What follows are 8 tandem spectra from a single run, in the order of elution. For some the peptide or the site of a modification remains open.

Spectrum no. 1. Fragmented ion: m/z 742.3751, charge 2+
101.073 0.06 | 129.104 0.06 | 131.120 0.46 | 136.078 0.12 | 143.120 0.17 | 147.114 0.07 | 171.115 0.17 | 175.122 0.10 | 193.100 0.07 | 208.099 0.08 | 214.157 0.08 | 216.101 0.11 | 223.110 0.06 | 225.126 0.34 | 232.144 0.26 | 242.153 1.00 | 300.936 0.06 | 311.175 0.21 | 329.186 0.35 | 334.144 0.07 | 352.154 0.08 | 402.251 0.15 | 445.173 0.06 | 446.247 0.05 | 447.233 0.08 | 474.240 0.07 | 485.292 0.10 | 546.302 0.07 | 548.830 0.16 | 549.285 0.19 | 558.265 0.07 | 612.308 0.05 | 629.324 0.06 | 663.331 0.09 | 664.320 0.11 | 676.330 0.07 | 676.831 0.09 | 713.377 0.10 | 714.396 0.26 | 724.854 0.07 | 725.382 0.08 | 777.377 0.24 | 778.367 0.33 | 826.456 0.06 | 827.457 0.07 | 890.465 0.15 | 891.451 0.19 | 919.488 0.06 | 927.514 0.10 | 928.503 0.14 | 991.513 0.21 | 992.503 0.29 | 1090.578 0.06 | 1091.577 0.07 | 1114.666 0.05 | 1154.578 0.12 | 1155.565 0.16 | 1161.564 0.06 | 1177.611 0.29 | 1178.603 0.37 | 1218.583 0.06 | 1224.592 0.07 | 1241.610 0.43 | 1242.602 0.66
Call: IQSYTINN(deam)M(ox)GIGR
Estimated confidence: fair
Runners-up: IQSYTIN(deam)NM(ox)GIGR - speculative
The doubt is over which residue is modified.
Fragment assignments under the best match:
101.073 0.06 <Q immonium> | 129.104 0.06 <?> | 131.120 0.46 <?> | 136.078 0.12 <Y immonium> | 143.120 0.17 <int(GI-CO)> | 147.114 0.07 <?> | 171.115 0.17 <int(GI)> | 175.122 0.10 <y1> | 193.100 0.07 <?> | 208.099 0.08 <?> | 214.157 0.08 <a2> | 216.101 0.11 <int(QS)> | 223.110 0.06 <?> | 225.126 0.34 <b2-NH3> | 232.144 0.26 <y2> | 242.153 1.00 <b2> | 300.936 0.06 <?> | 311.175 0.21 <b3-H2O> | 329.186 0.35 <b3> | 334.144 0.07 <int(SYT-H2O)> | 352.154 0.08 <int(SYT)> | 402.251 0.15 <y4> | 445.173 0.06 <?> | 446.247 0.05 <?> | 447.233 0.08 <?> | 474.240 0.07 <b4-H2O> | 485.292 0.10 <y5-CH4SO> | 546.302 0.07 <?> | 548.830 0.16 <?> | 549.285 0.19 <y5> | 558.265 0.07 <?> | 612.308 0.05 <?> | 629.324 0.06 <?> | 663.331 0.09 <?> | 664.320 0.11 <y6> | 676.330 0.07 <?> | 676.831 0.09 <y12-H2O++> | 713.377 0.10 <?> | 714.396 0.26 <?> | 724.854 0.07 <?> | 725.382 0.08 <?> | 777.377 0.24 <?> | 778.367 0.33 <y7> | 826.456 0.06 <?> | 827.457 0.07 <?> | 890.465 0.15 <?> | 891.451 0.19 <y8> | 919.488 0.06 <?> | 927.514 0.10 <?> | 928.503 0.14 <y9-CH4SO> | 991.513 0.21 <?> | 992.503 0.29 <y9> | 1090.578 0.06 <?> | 1091.577 0.07 <?> | 1114.666 0.05 <?> | 1154.578 0.12 <?> | 1155.565 0.16 <y10> | 1161.564 0.06 <?> | 1177.611 0.29 <?> | 1178.603 0.37 <y11-CH4SO> | 1218.583 0.06 <?> | 1224.592 0.07 <y11-H2O> | 1241.610 0.43 <?> | 1242.602 0.66 <y11>

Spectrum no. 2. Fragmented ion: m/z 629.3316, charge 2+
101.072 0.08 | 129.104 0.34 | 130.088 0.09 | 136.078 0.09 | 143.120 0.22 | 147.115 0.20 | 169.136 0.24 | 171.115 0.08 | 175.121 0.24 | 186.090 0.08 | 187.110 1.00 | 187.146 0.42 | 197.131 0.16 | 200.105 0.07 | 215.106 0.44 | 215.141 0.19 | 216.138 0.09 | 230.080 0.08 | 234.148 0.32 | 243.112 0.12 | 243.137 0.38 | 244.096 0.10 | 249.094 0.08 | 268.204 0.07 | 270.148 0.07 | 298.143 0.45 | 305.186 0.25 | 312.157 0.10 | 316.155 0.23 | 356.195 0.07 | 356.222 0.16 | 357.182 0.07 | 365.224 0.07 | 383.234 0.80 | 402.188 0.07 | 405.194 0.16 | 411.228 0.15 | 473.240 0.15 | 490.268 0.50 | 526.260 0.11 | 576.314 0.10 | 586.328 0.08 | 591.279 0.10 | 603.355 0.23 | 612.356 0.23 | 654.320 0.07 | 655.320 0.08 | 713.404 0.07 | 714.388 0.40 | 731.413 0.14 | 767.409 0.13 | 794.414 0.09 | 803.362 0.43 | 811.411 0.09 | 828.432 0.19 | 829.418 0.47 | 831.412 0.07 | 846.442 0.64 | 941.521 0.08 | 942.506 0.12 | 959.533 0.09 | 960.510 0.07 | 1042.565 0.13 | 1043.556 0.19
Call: no confident match

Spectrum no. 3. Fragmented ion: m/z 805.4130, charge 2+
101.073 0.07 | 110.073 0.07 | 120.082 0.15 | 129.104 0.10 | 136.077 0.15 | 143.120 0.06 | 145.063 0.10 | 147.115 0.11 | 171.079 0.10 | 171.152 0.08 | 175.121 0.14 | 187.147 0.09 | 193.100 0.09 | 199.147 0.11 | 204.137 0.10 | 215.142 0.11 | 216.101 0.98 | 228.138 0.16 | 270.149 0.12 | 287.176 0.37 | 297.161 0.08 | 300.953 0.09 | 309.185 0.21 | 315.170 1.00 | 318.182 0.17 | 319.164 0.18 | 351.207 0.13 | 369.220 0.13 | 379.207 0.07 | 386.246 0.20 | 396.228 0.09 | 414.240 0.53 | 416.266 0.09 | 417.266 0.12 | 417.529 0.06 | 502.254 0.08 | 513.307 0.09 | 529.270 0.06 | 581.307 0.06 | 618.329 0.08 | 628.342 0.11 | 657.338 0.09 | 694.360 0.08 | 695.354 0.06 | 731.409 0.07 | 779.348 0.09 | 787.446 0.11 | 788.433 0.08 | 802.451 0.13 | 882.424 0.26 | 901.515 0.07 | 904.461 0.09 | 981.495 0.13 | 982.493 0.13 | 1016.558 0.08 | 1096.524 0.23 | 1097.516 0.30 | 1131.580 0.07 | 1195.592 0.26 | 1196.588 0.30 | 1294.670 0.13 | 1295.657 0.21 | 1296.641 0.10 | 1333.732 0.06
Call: SGAVVVDVGMNYVNGK at M+1
Estimated confidence: firm
Cleavages seen: 11 of 15
Fragment assignments:
101.073 0.07 <?> | 110.073 0.07 <?> | 120.082 0.15 <?> | 129.104 0.10 <y1-H2O> | 136.077 0.15 <Y immonium> | 143.120 0.06 <?> | 145.063 0.10 <b2> | 147.115 0.11 <y1> | 171.079 0.10 <?> | 171.152 0.08 <int(VV-CO)> | 175.121 0.14 <?> | 187.147 0.09 <?> | 193.100 0.09 <?> | 199.147 0.11 <int(VV)> | 204.137 0.10 <y2> | 215.142 0.11 <?> | 216.101 0.98 <b3> | 228.138 0.16 <int(GAV)> | 270.149 0.12 <?> | 287.176 0.37 <a4> | 297.161 0.08 <b4-H2O> | 300.953 0.09 <?> | 309.185 0.21 <?> | 315.170 1.00 <b4> | 318.182 0.17 <y3> | 319.164 0.18 <?> | 351.207 0.13 <?> | 369.220 0.13 <?> | 379.207 0.07 <?> | 386.246 0.20 <a5> | 396.228 0.09 <b5-H2O> | 414.240 0.53 <b5> | 416.266 0.09 <?> | 417.266 0.12 <?> | 417.529 0.06 <?> | 502.254 0.08 <?> | 513.307 0.09 <b6> | 529.270 0.06 <?> | 581.307 0.06 <?> | 618.329 0.08 <?> | 628.342 0.11 <b7> | 657.338 0.09 <?> | 694.360 0.08 <y6> | 695.354 0.06 <?> | 731.409 0.07 <?> | 779.348 0.09 <?> | 787.446 0.11 <?> | 788.433 0.08 <?> | 802.451 0.13 <?> | 882.424 0.26 <y8> | 901.515 0.07 <?> | 904.461 0.09 <?> | 981.495 0.13 <y9> | 982.493 0.13 <y9 isotope> | 1016.558 0.08 <?> | 1096.524 0.23 <y10> | 1097.516 0.30 <?> | 1131.580 0.07 <?> | 1195.592 0.26 <y11> | 1196.588 0.30 <y11 isotope> | 1294.670 0.13 <y12> | 1295.657 0.21 <?> | 1296.641 0.10 <?> | 1333.732 0.06 <?>

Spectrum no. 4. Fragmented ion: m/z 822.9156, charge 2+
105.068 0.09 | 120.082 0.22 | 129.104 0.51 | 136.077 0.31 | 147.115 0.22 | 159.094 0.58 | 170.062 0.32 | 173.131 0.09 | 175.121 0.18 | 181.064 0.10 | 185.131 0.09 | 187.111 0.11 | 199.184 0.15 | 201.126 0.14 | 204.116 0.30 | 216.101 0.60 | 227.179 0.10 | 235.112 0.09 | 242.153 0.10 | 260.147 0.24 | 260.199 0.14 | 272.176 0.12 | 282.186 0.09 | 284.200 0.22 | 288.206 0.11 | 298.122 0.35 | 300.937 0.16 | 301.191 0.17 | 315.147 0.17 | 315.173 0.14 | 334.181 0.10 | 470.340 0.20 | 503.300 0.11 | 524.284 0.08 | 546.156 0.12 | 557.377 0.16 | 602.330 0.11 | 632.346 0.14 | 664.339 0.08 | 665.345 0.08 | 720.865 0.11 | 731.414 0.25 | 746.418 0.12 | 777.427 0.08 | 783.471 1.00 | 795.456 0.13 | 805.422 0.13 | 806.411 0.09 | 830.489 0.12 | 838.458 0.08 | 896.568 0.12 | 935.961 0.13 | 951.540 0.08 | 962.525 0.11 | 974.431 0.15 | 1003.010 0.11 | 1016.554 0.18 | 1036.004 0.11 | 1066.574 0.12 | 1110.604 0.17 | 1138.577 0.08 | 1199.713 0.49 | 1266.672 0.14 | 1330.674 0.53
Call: WQN(deam)GDM(ox)IPESPILK
Estimated confidence: fair
Fragment assignments:
105.068 0.09 <?> | 120.082 0.22 <?> | 129.104 0.51 <y1-H2O> | 136.077 0.31 <?> | 147.115 0.22 <y1> | 159.094 0.58 <W immonium> | 170.062 0.32 <?> | 173.131 0.09 <?> | 175.121 0.18 <?> | 181.064 0.10 <?> | 185.131 0.09 <?> | 187.111 0.11 <?> | 199.184 0.15 <?> | 201.126 0.14 <?> | 204.116 0.30 <?> | 216.101 0.60 <?> | 227.179 0.10 <?> | 235.112 0.09 <?> | 242.153 0.10 <?> | 260.147 0.24 <?> | 260.199 0.14 <y2> | 272.176 0.12 <?> | 282.186 0.09 <?> | 284.200 0.22 <?> | 288.206 0.11 <?> | 298.122 0.35 <b2-NH3> | 300.937 0.16 <?> | 301.191 0.17 <?> | 315.147 0.17 <b2> | 315.173 0.14 <?> | 334.181 0.10 <?> | 470.340 0.20 <y4> | 503.300 0.11 <?> | 524.284 0.08 <?> | 546.156 0.12 <?> | 557.377 0.16 <y5> | 602.330 0.11 <?> | 632.346 0.14 <?> | 664.339 0.08 <?> | 665.345 0.08 <?> | 720.865 0.11 <y13-H2O++> | 731.414 0.25 <?> | 746.418 0.12 <?> | 777.427 0.08 <?> | 783.471 1.00 <y7> | 795.456 0.13 <?> | 805.422 0.13 <?> | 806.411 0.09 <?> | 830.489 0.12 <?> | 838.458 0.08 <?> | 896.568 0.12 <?> | 935.961 0.13 <?> | 951.540 0.08 <?> | 962.525 0.11 <?> | 974.431 0.15 <?> | 1003.010 0.11 <?> | 1016.554 0.18 <?> | 1036.004 0.11 <?> | 1066.574 0.12 <?> | 1110.604 0.17 <?> | 1138.577 0.08 <?> | 1199.713 0.49 <?> | 1266.672 0.14 <y12-CH4SO> | 1330.674 0.53 <y12>

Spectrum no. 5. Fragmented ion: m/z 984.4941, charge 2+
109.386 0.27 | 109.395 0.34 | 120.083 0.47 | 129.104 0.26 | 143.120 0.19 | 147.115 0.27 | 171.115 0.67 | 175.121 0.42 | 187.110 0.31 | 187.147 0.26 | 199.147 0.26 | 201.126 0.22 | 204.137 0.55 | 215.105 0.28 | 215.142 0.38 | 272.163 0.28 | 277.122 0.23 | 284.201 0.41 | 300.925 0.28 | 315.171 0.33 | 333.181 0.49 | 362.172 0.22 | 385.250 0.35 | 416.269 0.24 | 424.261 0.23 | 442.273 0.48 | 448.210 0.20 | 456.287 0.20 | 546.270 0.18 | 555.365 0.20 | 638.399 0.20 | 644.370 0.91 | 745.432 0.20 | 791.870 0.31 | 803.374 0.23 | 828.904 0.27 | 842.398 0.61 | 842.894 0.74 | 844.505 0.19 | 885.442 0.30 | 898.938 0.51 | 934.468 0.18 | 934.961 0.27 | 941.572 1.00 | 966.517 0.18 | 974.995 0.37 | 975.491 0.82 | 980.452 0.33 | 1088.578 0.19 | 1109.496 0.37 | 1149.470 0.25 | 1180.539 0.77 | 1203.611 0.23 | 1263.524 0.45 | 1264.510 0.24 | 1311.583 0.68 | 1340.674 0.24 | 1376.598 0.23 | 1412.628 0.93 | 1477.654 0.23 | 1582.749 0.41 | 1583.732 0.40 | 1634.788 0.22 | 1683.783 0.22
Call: VALTGLTMAENFRDDEGK at M+1
Estimated confidence: firm
Cleavages seen: 14 of 17
Fragment assignments:
109.386 0.27 <?> | 109.395 0.34 <?> | 120.083 0.47 <F immonium> | 129.104 0.26 <y1-H2O> | 143.120 0.19 <a2> | 147.115 0.27 <y1> | 171.115 0.67 <b2> | 175.121 0.42 <?> | 187.110 0.31 <y2-NH3> | 187.147 0.26 <int(LT-CO)> | 199.147 0.26 <?> | 201.126 0.22 <?> | 204.137 0.55 <y2> | 215.105 0.28 <?> | 215.142 0.38 <int(LT)> | 272.163 0.28 <int(LTG)> | 277.122 0.23 <?> | 284.201 0.41 <b3> | 300.925 0.28 <?> | 315.171 0.33 <y3-H2O> | 333.181 0.49 <y3> | 362.172 0.22 <?> | 385.250 0.35 <b4> | 416.269 0.24 <?> | 424.261 0.23 <b5-H2O> | 442.273 0.48 <b5> | 448.210 0.20 <y4> | 456.287 0.20 <?> | 546.270 0.18 <?> | 555.365 0.20 <?> | 638.399 0.20 <b7-H2O> | 644.370 0.91 <?> | 745.432 0.20 <?> | 791.870 0.31 <y14++> | 803.374 0.23 <?> | 828.904 0.27 <?> | 842.398 0.61 <y15++> | 842.894 0.74 <y15++ isotope> | 844.505 0.19 <?> | 885.442 0.30 <?> | 898.938 0.51 <y16++> | 934.468 0.18 <y17++> | 934.961 0.27 <y17++ isotope> | 941.572 1.00 <?> | 966.517 0.18 <?> | 974.995 0.37 <p-H2O++> | 975.491 0.82 <p-H2O++ isotope> | 980.452 0.33 <y8> | 1088.578 0.19 <?> | 1109.496 0.37 <y9> | 1149.470 0.25 <?> | 1180.539 0.77 <y10> | 1203.611 0.23 <?> | 1263.524 0.45 <?> | 1264.510 0.24 <?> | 1311.583 0.68 <y11> | 1340.674 0.24 <?> | 1376.598 0.23 <?> | 1412.628 0.93 <y12> | 1477.654 0.23 <?> | 1582.749 0.41 <y14> | 1583.732 0.40 <?> | 1634.788 0.22 <?> | 1683.783 0.22 <y15>

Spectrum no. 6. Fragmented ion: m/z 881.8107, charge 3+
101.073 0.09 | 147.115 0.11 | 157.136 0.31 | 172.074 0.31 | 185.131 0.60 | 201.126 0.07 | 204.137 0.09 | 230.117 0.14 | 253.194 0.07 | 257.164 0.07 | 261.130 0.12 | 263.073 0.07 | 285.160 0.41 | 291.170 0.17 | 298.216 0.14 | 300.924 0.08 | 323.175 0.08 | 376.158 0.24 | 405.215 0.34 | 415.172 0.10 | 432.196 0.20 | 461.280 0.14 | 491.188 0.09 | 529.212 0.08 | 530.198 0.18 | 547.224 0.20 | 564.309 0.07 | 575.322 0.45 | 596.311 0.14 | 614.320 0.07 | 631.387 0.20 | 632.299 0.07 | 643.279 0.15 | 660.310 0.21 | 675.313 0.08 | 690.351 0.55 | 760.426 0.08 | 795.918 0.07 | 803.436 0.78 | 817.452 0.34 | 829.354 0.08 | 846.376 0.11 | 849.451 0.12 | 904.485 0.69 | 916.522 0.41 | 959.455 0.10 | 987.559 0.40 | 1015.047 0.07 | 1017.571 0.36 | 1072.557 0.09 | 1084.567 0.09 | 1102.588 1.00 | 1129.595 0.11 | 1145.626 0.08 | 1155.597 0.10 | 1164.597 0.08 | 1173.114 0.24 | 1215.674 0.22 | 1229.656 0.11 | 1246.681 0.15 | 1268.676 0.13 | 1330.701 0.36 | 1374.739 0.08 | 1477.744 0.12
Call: LALSNDGISHFIQTQLSGEGLSNIK at M+1
Estimated confidence: firm
Cleavages seen: 16 of 24
Fragment assignments:
101.073 0.09 <Q immonium> | 147.115 0.11 <y1> | 157.136 0.31 <a2> | 172.074 0.31 <?> | 185.131 0.60 <b2> | 201.126 0.07 <?> | 204.137 0.09 <?> | 230.117 0.14 <?> | 253.194 0.07 <?> | 257.164 0.07 <?> | 261.130 0.12 <?> | 263.073 0.07 <?> | 285.160 0.41 <?> | 291.170 0.17 <?> | 298.216 0.14 <b3> | 300.924 0.08 <?> | 323.175 0.08 <?> | 376.158 0.24 <?> | 405.215 0.34 <?> | 415.172 0.10 <?> | 432.196 0.20 <?> | 461.280 0.14 <y4> | 491.188 0.09 <?> | 529.212 0.08 <?> | 530.198 0.18 <?> | 547.224 0.20 <?> | 564.309 0.07 <y11-H2O++> | 575.322 0.45 <?> | 596.311 0.14 <b6-H2O> | 614.320 0.07 <b6> | 631.387 0.20 <y6> | 632.299 0.07 <?> | 643.279 0.15 <?> | 660.310 0.21 <?> | 675.313 0.08 <?> | 690.351 0.55 <b13-NH3++> | 760.426 0.08 <y7> | 795.918 0.07 <?> | 803.436 0.78 <?> | 817.452 0.34 <y8> | 829.354 0.08 <?> | 846.376 0.11 <?> | 849.451 0.12 <?> | 904.485 0.69 <y9> | 916.522 0.41 <?> | 959.455 0.10 <?> | 987.559 0.40 <?> | 1015.047 0.07 <y19++> | 1017.571 0.36 <y10> | 1072.557 0.09 <y20++> | 1084.567 0.09 <?> | 1102.588 1.00 <?> | 1129.595 0.11 <y21++> | 1145.626 0.08 <y11> | 1155.597 0.10 <b11> | 1164.597 0.08 <y22-NH3++> | 1173.114 0.24 <y22++> | 1215.674 0.22 <?> | 1229.656 0.11 <y23++> | 1246.681 0.15 <y12> | 1268.676 0.13 <b12> | 1330.701 0.36 <?> | 1374.739 0.08 <y13> | 1477.744 0.12 <?>

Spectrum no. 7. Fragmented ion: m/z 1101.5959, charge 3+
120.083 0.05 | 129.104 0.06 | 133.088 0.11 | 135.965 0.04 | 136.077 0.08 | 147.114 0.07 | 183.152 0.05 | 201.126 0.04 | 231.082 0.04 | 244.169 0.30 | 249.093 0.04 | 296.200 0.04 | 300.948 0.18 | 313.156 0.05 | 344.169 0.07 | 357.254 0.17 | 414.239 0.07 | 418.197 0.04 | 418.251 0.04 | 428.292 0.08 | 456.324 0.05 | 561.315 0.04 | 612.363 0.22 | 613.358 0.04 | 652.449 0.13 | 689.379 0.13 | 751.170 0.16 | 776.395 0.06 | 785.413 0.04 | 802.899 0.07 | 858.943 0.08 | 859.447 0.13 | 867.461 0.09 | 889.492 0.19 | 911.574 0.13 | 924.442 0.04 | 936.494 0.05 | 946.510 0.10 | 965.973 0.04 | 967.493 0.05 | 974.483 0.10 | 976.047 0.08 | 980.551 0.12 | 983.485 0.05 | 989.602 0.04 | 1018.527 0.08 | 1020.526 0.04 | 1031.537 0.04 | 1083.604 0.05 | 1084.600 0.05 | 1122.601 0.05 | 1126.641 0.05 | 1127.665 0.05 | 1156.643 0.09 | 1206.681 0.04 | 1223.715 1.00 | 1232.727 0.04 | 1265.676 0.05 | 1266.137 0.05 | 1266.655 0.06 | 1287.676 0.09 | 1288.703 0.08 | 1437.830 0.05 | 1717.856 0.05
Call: KGDIFQSLGPLMSDNLM(ox)TLPSQGTTPVVLPK at M+2
Estimated confidence: tentative
Runners-up: KGDIFQSLGPLMSDN(deam)LM(ox)TLPSQGTTPVVLPK at M+1 - tentative
A deamidated peptide is hard to tell from a heavier isotope of the unmodified one.
Protein: DUF2785 domain-containing protein (C122C_1535, A0ABP2B9Y6)
Fragment assignments under the best match:
120.083 0.05 <F immonium> | 129.104 0.06 <y1-H2O> | 133.088 0.11 <?> | 135.965 0.04 <?> | 136.077 0.08 <?> | 147.114 0.07 <y1> | 183.152 0.05 <?> | 201.126 0.04 <int(SL)> | 231.082 0.04 <int(M(ox)T-H2O)> | 244.169 0.30 <y2> | 249.093 0.04 <int(M(ox)T)> | 296.200 0.04 <int(PVV)> | 300.948 0.18 <?> | 313.156 0.05 <int(PSQ)> | 344.169 0.07 <?> | 357.254 0.17 <y3> | 414.239 0.07 <b4> | 418.197 0.04 <?> | 418.251 0.04 <?> | 428.292 0.08 <?> | 456.324 0.05 <y4> | 561.315 0.04 <b5> | 612.363 0.22 <y12++> | 613.358 0.04 <?> | 652.449 0.13 <y6> | 689.379 0.13 <b6> | 751.170 0.16 <?> | 776.395 0.06 <b7> | 785.413 0.04 <?> | 802.899 0.07 <?> | 858.943 0.08 <b16++> | 859.447 0.13 <b16++ isotope> | 867.461 0.09 <?> | 889.492 0.19 <b8> | 911.574 0.13 <y9> | 924.442 0.04 <?> | 936.494 0.05 <?> | 946.510 0.10 <b9> | 965.973 0.04 <?> | 967.493 0.05 <?> | 974.483 0.10 <b18-NH3++> | 976.047 0.08 <?> | 980.551 0.12 <?> | 983.485 0.05 <?> | 989.602 0.04 <?> | 1018.527 0.08 <?> | 1020.526 0.04 <?> | 1031.537 0.04 <?> | 1083.604 0.05 <?> | 1084.600 0.05 <?> | 1122.601 0.05 <?> | 1126.641 0.05 <y11> | 1127.665 0.05 <?> | 1156.643 0.09 <b11> | 1206.681 0.04 <y12-NH3> | 1223.715 1.00 <y12> | 1232.727 0.04 <?> | 1265.676 0.05 <?> | 1266.137 0.05 <b24-NH3++> | 1266.655 0.06 <?> | 1287.676 0.09 <b12> | 1288.703 0.08 <?> | 1437.830 0.05 <y14> | 1717.856 0.05 <?>

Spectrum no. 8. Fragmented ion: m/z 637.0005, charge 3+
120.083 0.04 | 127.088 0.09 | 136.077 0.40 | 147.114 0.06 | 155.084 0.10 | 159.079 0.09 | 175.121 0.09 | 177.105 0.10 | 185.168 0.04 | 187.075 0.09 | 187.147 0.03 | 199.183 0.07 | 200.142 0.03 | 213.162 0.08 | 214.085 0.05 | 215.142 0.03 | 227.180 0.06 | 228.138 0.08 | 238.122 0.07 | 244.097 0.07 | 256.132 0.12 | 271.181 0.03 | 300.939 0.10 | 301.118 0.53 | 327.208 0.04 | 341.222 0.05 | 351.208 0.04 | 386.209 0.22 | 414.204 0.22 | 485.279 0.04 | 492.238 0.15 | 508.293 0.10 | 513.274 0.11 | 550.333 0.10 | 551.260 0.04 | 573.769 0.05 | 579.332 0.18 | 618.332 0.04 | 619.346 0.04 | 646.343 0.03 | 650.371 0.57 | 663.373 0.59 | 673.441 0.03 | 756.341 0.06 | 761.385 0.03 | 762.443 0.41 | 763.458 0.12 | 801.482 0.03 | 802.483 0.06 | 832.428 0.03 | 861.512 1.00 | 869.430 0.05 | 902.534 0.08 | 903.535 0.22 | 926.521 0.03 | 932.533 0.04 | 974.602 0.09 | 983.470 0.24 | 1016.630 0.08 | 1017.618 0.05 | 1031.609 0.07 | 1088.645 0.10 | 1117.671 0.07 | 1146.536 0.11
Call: FGLDH(cam)EINYIAASFVR
Estimated confidence: speculative
Runners-up: (cam)-FGLDHEINYIAASFVR - speculative; FGLD(cam)HEINYIAASFVR - speculative; FGLDHE(cam)INYIAASFVR - speculative
The doubt is over which residue is modified.
Fragment assignments under the best match:
120.083 0.04 <F immonium> | 127.088 0.09 <?> | 136.077 0.40 <Y immonium> | 147.114 0.06 <?> | 155.084 0.10 <?> | 159.079 0.09 <?> | 175.121 0.09 <y1> | 177.105 0.10 <a2> | 185.168 0.04 <?> | 187.075 0.09 <?> | 187.147 0.03 <?> | 199.183 0.07 <?> | 200.142 0.03 <?> | 213.162 0.08 <?> | 214.085 0.05 <?> | 215.142 0.03 <?> | 227.180 0.06 <?> | 228.138 0.08 <?> | 238.122 0.07 <?> | 244.097 0.07 <?> | 256.132 0.12 <?> | 271.181 0.03 <?> | 300.939 0.10 <?> | 301.118 0.53 <?> | 327.208 0.04 <?> | 341.222 0.05 <?> | 351.208 0.04 <?> | 386.209 0.22 <?> | 414.204 0.22 <?> | 485.279 0.04 <?> | 492.238 0.15 <b8++> | 508.293 0.10 <y4> | 513.274 0.11 <?> | 550.333 0.10 <?> | 551.260 0.04 <int(H(cam)EIN)> | 573.769 0.05 <b9++> | 579.332 0.18 <y5> | 618.332 0.04 <?> | 619.346 0.04 <?> | 646.343 0.03 <?> | 650.371 0.57 <y6> | 663.373 0.59 <?> | 673.441 0.03 <?> | 756.341 0.06 <b6> | 761.385 0.03 <?> | 762.443 0.41 <?> | 763.458 0.12 <y7> | 801.482 0.03 <?> | 802.483 0.06 <?> | 832.428 0.03 <?> | 861.512 1.00 <?> | 869.430 0.05 <b7> | 902.534 0.08 <?> | 903.535 0.22 <?> | 926.521 0.03 <y8> | 932.533 0.04 <?> | 974.602 0.09 <?> | 983.470 0.24 <b8> | 1016.630 0.08 <?> | 1017.618 0.05 <?> | 1031.609 0.07 <?> | 1088.645 0.10 <?> | 1117.671 0.07 <?> | 1146.536 0.11 <b9>

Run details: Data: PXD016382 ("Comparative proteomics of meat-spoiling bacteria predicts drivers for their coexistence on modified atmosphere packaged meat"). Conditions of this sample: material: bacterial cells; medium: meat simulation medium; time: exponential growth phase. Digestion: trypsin. Instrument and fragmentation method: Q Exactive HF-X, HCD.